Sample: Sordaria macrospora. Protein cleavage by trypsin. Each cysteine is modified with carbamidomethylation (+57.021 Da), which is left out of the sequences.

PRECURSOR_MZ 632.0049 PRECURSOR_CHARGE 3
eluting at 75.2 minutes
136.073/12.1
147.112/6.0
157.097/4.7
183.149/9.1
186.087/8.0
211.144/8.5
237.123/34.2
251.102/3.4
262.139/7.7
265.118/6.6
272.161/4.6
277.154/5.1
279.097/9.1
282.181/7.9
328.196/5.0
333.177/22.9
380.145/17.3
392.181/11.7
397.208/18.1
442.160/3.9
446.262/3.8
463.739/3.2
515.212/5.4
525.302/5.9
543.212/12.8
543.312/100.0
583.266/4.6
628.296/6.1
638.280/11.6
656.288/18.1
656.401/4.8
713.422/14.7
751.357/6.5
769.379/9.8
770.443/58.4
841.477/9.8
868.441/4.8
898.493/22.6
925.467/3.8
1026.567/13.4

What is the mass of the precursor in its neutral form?
By the relation M = (m/z − 1.00728) × 3, M is 1892.993 Da.

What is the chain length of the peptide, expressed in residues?
19 amino acid residues.

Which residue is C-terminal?
Lysine (K)

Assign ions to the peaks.
147.112 -> y1 +K | 262.139 -> y2 +D | 333.177 -> y3 +A | 446.262 -> y4 +I | 543.312 -> y5 +P | 272.161 -> y5 2+ | 656.401 -> y6 +I | 713.422 -> y7 +G | 770.443 -> y8 +G | 841.477 -> y9 +A | 898.493 -> y10 +G | 1026.567 -> y12 +GA | 265.118 -> b2 +TY | 380.145 -> b3 +D | 543.212 -> b4 +Y | 656.288 -> b5 +I | 769.379 -> b6 +I | 868.441 -> b7 +V | 925.467 -> b8 +G | 525.302 -> y5-H2O | 638.280 -> b5-H2O | 751.357 -> b6-H2O | 237.123 -> a2 | 515.212 -> a4 | 628.296 -> a5 | 157.097 -> internal-VG | 183.149 -> internal-IP-CO | 186.087 -> internal-GAG | 211.144 -> internal-IP | 251.102 -> internal-YD-CO | 277.154 -> internal-YI | 279.097 -> internal-YD | 282.181 -> internal-PIA | 392.181 -> internal-DYI | 397.208 -> internal-PIAD | 442.160 -> internal-YDY | 136.073 -> imm Y

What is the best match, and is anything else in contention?
1) TYDYIIVGAGAGGIPIADK (confidence 0.99)

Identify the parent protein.
Glucose-methanol-choline oxidoreductase N-terminal domain-containing protein (SMACR_06953, A0A8S8ZIQ8), residues 271 to 289.

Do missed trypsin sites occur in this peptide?
No missed cleavages.

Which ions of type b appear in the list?
b2, b3, b4, b5, b6, b7 and b8.

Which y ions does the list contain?
y1, y2, y3, y4, y5, y6, y7, y8, y9, y10 and y12.